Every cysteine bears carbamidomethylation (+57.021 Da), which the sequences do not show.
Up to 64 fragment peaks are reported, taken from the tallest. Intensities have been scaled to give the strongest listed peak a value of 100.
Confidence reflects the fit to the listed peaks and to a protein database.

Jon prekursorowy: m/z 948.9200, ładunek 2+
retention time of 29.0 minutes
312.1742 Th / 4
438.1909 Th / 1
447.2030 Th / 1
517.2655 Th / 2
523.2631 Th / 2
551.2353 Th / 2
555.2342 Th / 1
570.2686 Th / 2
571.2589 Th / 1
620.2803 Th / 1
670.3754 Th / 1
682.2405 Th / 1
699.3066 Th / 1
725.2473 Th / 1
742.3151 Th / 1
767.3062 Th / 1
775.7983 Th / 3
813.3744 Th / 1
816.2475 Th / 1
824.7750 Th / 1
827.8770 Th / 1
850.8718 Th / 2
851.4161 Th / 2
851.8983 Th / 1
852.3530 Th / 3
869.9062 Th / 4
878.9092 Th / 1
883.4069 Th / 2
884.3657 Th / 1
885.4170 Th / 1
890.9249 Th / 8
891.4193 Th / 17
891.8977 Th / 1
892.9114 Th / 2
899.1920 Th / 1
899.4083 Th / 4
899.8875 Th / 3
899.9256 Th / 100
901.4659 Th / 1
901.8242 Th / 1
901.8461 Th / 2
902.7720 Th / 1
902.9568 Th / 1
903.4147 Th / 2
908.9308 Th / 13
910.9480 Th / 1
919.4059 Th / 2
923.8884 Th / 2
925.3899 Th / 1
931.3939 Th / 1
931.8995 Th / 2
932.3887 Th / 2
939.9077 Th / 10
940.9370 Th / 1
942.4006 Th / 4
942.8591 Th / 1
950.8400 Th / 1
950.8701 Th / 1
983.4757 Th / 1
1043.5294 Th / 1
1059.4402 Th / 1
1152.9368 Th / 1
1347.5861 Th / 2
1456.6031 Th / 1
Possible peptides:
  RLS[Phospho]NSSLCSIEEEHR, weak
  RLSNSS[Phospho]LCSIEEEHR, very weak
  RLSNS[Phospho]SLCSIEEEHR, very weak
Protein match: Ral GTPase-activating protein subunit alpha-2 (RALGAPA2, Q2PPJ7) | Organism: Homo sapiens
Peak assignments, assuming the first: y2 (312.1742), b4 (551.2353), y4 (570.2686), y5 (699.3066), y7 (899.4083), parent-H3PO4^2 (899.9256), parent-H2O^2 (939.9077), y8 (1059.4402), b12 (1456.6031)

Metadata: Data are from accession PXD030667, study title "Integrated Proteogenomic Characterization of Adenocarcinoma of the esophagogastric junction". Material from Homo sapiens was analysed. Cleaved with trypsin. Acquired on autoflex.